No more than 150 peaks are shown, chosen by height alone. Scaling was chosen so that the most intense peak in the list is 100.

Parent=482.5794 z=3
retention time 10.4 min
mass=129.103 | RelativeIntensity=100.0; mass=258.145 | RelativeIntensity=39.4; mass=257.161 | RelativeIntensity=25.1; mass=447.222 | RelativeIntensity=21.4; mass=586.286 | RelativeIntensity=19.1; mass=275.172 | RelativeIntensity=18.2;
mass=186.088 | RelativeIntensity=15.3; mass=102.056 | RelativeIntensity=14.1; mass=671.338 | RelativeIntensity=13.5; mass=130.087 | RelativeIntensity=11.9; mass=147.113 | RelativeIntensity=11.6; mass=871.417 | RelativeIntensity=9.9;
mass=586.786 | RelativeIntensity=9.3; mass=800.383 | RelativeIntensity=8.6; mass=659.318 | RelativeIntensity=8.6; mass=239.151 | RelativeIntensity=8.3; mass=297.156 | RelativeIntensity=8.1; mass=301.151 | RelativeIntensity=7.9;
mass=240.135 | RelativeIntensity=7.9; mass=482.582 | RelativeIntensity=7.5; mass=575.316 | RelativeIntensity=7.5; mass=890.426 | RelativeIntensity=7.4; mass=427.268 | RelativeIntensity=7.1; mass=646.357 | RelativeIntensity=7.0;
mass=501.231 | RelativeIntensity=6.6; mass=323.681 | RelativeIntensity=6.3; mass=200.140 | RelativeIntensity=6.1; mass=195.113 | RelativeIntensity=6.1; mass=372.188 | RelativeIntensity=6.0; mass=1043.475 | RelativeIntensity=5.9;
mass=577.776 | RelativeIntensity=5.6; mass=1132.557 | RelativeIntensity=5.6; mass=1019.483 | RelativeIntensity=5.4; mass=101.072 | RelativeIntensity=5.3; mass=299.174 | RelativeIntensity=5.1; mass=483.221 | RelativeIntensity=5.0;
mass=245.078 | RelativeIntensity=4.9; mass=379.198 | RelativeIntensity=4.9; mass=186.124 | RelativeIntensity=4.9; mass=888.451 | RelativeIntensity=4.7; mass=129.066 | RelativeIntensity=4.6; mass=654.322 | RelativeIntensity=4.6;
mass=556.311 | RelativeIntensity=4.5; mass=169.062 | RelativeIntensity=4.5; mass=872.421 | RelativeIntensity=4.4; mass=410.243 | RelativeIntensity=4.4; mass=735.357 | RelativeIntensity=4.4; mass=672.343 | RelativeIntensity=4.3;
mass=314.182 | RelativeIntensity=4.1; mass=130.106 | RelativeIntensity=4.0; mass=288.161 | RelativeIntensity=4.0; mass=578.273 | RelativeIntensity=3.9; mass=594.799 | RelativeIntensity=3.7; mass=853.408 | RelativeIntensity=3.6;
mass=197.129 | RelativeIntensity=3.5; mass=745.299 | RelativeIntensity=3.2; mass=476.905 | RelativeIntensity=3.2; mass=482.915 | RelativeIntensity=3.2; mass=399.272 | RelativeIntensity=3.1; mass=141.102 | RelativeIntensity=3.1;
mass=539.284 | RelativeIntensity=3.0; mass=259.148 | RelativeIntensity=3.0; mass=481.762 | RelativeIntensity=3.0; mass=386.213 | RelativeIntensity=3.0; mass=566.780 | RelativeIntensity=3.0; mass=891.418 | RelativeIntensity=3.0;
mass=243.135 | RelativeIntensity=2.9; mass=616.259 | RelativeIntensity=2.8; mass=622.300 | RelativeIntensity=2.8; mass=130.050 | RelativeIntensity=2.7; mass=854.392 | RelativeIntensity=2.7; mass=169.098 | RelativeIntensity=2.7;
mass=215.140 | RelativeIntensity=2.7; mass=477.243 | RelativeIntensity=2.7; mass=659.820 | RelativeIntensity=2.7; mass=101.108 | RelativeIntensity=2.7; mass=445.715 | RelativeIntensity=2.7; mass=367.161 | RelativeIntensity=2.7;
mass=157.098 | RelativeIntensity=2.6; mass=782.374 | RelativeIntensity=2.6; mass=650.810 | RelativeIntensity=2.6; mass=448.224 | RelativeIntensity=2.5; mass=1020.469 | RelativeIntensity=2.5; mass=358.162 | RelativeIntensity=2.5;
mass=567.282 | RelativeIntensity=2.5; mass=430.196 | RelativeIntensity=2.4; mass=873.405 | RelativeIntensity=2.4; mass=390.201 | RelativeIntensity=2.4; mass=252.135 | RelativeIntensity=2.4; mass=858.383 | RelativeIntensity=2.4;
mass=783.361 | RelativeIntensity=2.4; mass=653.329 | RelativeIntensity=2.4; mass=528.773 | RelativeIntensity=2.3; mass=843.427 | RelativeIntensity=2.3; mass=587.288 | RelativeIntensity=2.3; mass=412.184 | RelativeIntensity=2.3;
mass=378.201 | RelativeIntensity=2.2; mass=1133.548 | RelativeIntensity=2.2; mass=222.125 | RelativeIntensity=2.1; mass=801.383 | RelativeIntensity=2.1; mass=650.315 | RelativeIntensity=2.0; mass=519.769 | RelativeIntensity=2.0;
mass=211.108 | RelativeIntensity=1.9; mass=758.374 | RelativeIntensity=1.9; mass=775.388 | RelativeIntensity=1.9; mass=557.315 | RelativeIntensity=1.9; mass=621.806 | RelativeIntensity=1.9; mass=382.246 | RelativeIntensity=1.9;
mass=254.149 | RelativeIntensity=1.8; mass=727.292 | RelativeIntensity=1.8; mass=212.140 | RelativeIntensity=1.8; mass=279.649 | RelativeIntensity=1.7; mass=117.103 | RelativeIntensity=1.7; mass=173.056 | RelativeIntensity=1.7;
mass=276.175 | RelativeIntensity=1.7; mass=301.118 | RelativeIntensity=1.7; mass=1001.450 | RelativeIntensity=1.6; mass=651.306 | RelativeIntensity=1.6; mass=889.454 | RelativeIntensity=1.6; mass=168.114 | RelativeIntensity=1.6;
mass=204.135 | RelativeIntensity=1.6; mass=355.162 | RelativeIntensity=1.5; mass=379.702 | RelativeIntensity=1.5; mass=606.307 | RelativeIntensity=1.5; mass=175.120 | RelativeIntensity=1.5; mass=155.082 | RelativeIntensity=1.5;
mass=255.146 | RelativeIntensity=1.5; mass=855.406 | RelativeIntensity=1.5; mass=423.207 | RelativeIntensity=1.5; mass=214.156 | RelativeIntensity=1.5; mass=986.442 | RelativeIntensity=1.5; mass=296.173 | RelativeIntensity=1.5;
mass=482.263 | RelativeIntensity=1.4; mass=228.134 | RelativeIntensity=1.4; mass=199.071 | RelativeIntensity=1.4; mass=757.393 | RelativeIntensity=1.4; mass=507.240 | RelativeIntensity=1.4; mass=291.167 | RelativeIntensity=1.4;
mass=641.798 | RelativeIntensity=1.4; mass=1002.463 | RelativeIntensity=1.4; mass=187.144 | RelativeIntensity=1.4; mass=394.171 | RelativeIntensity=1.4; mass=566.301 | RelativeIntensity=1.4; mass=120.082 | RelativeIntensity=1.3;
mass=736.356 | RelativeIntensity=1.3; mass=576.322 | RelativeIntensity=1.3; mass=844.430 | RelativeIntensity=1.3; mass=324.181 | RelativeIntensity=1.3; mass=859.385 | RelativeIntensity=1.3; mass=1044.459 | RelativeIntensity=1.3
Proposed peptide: KGQLEDEAKGDQK
P(correct): 0.99
Alternatives: nothing close
Formula: C59H100N18O24 | Explained intensity: 79% | Source protein: Ribosomal protein YmL11, mitochondrial (FUG_LOCUS55406, A0A2H3FNG9) | Residues: 318-330 | Species: Gibberella zeae
Labelled peaks: 101.072: imm Q, 101.108: a(1)+, 102.056: imm E, 129.103: y(1)-H2O+, 130.087: y(1)-NH3+, 130.106: y(1)-H2O+ M+1, 147.113: y(1)+, 168.114: b(2)-H2O+, 169.098: b(2)-NH3+, 173.056: internal-GD, 186.088: internal-GQ, 186.124: b(2)+, 200.140: internal-AK, 215.140: internal-LE-CO, 243.135: internal-LE, 245.078: internal-ED, 257.161: y(2)-H2O+, 258.145: y(2)-NH3+, 259.148: y(2)-NH3+ M+1, 275.172: y(2)+, 276.175: y(2)+ M+1, 279.649: y(5)-NH3++, 288.161: y(5)++, 296.173: b(3)-H2O+, 297.156: b(3)-NH3+, 299.174: internal-GQL, 301.118: internal-GDQ, 301.151: internal-KGD, 314.182: b(3)+, 323.681: y(6)++, 324.181: y(6)++ M+1, 358.162: internal-LED, 372.188: y(3)-H2O+, 379.198: y(7)-H2O++, 379.702: y(7)-H2O++ M+1, 390.201: y(3)+, 399.272: a(4)+, 410.243: b(4)-NH3+, 427.268: b(4)+, 430.196: y(4)-NH3+, 445.715: y(8)++, 447.222: y(4)+, 448.224: y(4)+ M+1, 476.905: prec-NH3+++, 477.243: prec-NH3+++ M+1, 482.582: prec+++, 482.915: prec+++ M+1, 501.231: y(9)-H2O++, 519.769: b(10)-H2O++, 528.773: b(10)++, 539.284: b(5)-NH3+, 556.311: b(5)+, 557.315: b(5)+ M+1, 566.780: y(10)++, 567.282: y(10)++ M+1, 575.316: y(5)+, 576.322: y(5)+ M+1, 577.776: b(11)-NH3++, 578.273: b(11)-NH3++ M+1, 586.286: b(11)++, 586.786: b(11)++ M+1, 587.288: b(11)++ M+2, 621.806: y(11)-H2O++, 622.300: y(11)-NH3++, 641.798: b(12)-NH3++, 646.357: y(6)+, 650.315: b(12)++, 650.810: y(12)-NH3++, 651.306: y(12)-NH3++ M+1, 653.329: b(6)-H2O+, 659.318: y(12)++, 659.820: y(12)++ M+1, 671.338: b(6)+, 672.343: b(6)+ M+1, 757.393: y(7)-H2O+, 758.374: y(7)-NH3+, 775.388: y(7)+, 782.374: b(7)-H2O+, 783.361: b(7)-NH3+, 800.383: b(7)+, 801.383: b(7)+ M+1, 843.427: a(8)+, 844.430: a(8)+ M+1, 853.408: b(8)-H2O+, 854.392: b(8)-NH3+, 871.417: b(8)+, 872.421: b(8)+ M+1, 873.405: y(8)-NH3+, 890.426: y(8)+, 1001.450: y(9)-H2O+, 1132.557: y(10)+

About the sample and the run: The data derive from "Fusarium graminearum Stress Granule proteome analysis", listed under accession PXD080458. Biological source: Fusarium graminearum. Experimental condition: extract: stress granule-enriched fraction. Digestion: trypsin. The spectra were recorded on Q Exactive.